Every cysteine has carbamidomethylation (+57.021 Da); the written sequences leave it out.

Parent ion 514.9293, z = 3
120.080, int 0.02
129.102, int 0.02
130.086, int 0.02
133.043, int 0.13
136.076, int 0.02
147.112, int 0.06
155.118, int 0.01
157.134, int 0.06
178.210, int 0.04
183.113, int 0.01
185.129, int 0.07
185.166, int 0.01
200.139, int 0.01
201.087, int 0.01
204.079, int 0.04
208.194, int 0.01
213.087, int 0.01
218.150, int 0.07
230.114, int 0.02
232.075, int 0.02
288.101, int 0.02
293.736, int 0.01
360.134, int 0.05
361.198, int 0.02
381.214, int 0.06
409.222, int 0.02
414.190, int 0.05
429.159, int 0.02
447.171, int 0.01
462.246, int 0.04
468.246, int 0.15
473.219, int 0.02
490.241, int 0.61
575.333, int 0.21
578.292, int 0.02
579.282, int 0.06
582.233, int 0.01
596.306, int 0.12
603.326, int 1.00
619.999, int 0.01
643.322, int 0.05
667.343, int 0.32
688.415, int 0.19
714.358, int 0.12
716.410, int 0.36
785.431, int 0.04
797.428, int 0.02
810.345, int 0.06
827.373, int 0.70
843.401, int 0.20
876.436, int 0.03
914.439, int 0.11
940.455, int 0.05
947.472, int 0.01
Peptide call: RGFELICAQSYAK
ID confidence: 0.99
Also possible: none
Modified residues: only the fixed ones; Molecular formula: C68H107N19O20S; Mass error: +0.0 ppm; Bond coverage: 10 of 12; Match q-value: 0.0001; Measured neutral mass: 1541.766 Da; Order not shown by the fragments: R1-F3
Peaks accounted for:
- 120.08: Imm-F
- 129.10: y1-18
- 130.09: y1-17
- 133.04: Imm-C(cam)
- 136.08: Imm-Y
- 147.11: y1
- 200.14: y2-18
- 204.08: int(CA-28)
- 218.15: y2
- 232.08: int(CA)
- 360.13: int(CAQ)
- 361.20: b3
- 381.21: y3
- 414.19: y7(2+)
- 462.25: a4
- 468.25: y4
- 473.22: b4-17
- 490.24: b4
- 575.33: a5
- 578.29: y5-18
- 579.28: y5-17
- 596.31: y5
- 603.33: b5
- 667.34: y6
- 688.42: a6
- 716.41: b6
- 810.35: y7-17
- 827.37: y7
- 876.44: b7
- 940.46: y8
- 947.47: b8

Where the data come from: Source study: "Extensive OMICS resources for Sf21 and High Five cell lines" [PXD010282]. Organisms in this study: Spodoptera frugiperda and Trichoplusia ni. Recorded for this sample: strain: High Five; material: cells; extract: tryptic peptides, high pH reversed-phase prefractionated; method: MaxQuant Andromeda peak list, HCD FTMS. Enzymatic digestion was performed using trypsin. Fragments with a clear isotope pattern were recalculated as singly charged ions.